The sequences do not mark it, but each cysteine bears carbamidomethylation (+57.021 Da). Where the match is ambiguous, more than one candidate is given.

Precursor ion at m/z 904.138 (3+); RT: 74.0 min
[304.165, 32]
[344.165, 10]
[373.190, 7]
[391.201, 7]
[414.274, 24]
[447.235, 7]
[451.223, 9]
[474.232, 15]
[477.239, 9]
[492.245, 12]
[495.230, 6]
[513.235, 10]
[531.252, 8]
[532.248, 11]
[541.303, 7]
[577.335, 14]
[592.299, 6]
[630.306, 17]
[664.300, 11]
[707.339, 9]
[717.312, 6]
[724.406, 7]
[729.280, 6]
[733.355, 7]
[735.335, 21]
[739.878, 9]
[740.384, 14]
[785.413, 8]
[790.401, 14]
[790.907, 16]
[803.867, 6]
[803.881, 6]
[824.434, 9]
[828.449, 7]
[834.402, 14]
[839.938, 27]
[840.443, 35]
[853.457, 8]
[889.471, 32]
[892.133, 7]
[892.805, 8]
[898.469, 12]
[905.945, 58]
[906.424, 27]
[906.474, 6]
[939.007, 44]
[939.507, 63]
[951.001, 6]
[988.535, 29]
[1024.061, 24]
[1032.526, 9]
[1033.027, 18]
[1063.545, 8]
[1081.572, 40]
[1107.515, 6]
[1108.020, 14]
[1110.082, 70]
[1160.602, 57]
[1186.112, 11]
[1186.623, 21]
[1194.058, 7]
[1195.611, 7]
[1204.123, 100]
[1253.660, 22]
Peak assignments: 739.878 y13^2, 790.401 y14^2 +T, 839.938 y15^2 +V, 889.471 y16^2 +V, 939.007 y17^2 +V, 988.535 y18^2 +V, 1024.061 y19^2 +A, 1081.572 y20^2 +D, 1110.082 y21^2 +G, 1160.602 y22^2 +T, 1204.123 y23^2 +S, 1253.660 y24^2 +V, 304.165 b3 +GFV, 391.201 b4 +S, 492.245 b5 +T, 664.300 b7 +GD, 735.335 b8 +A, 834.402 b9 +V, 1032.526 b11 +VV, 1195.611 y23-NH3^2, 373.190 b4-H2O, 474.232 b5-H2O, 531.252 b6-H2O, 717.312 b8-H2O, 707.339 a8, 898.469 p-NH3^3, 740.384 y13^2 isotope, 790.907 y14^2 isotope, 840.443 y15^2 isotope, 939.507 y17^2 isotope
Peptide call: GFVSTGDAVVVVTGWRPGYGTTNTLR
Chance of being right: 90%
Also possible: none close
Modified residues: none
Formula: C121H188N34O37
Share of listed intensity explained: 66%
Cleavages seen: 12 of 25
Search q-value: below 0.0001
Precursor neutral mass: 2709.392 Da
Stretches of unproven order: G1-F2, G14-R26

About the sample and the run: Organism of origin: Adineta vaga. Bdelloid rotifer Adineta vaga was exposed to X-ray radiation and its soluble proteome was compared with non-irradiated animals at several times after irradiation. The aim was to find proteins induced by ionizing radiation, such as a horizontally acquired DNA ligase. The protein sample was treated with trypsin for digestion. Mass spectrometer used: timsTOF Pro.